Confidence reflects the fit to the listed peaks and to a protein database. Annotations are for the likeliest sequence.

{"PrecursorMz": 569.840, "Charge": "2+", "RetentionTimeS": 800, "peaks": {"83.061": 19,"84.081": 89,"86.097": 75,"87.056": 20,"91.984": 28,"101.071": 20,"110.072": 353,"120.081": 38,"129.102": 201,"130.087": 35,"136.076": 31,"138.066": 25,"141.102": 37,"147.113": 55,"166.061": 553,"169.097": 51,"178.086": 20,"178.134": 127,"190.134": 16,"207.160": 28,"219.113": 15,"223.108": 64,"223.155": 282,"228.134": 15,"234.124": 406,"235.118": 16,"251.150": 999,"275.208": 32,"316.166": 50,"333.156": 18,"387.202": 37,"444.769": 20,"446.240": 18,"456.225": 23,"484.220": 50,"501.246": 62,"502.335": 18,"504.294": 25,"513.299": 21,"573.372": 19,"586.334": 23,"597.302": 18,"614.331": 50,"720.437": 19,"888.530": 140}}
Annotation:
| m/z | ion |
|---|---|
| 147.113 | y1 +K |
| 275.208 | y2 +K |
| 502.335 | y4 +NL |
| 573.372 | y5 +A |
| 720.437 | y6 +F |
| 888.530 | y8 +PA |
| 444.769 | y8²⁺ |
| 513.299 | y9²⁺ +H |
| 251.150 | b2 +LH |
| 129.102 | y1-H2O |
| 130.087 | y1-NH3 |
| 223.155 | a2 |
| 141.102 | PA-CO internal |
| 169.097 | PA internal |
| 219.113 | AF internal |
| 228.134 | NL internal |
| 235.118 | HP internal |
| 316.166 | PAF internal |
| 333.156 | FAN internal |
| 387.202 | PAFA internal |
| 446.240 | FANL internal |
| 501.246 | PAFAN internal |
| 614.331 | PAFANL internal |
| 84.081 | imm K-NH3 |
| 86.097 | imm L/I |
| 87.056 | imm N |
| 110.072 | imm H |
| 120.081 | imm F |
Matches:
- LHPAFANLKK	0.99
Elemental formula: C54H87N15O12 | Calculated mass: 1137.6659 Da | Precursor neutral mass: 1137.665 Da | Residues the ladder does not order: P3-A4, N7-L8

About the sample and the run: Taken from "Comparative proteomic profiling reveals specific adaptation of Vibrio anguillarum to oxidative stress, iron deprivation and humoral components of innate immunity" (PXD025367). Sample species: Vibrio anguillarum. Protein cleavage by trypsin. The instrument was Q Exactive, and the fragmentation method was HCD.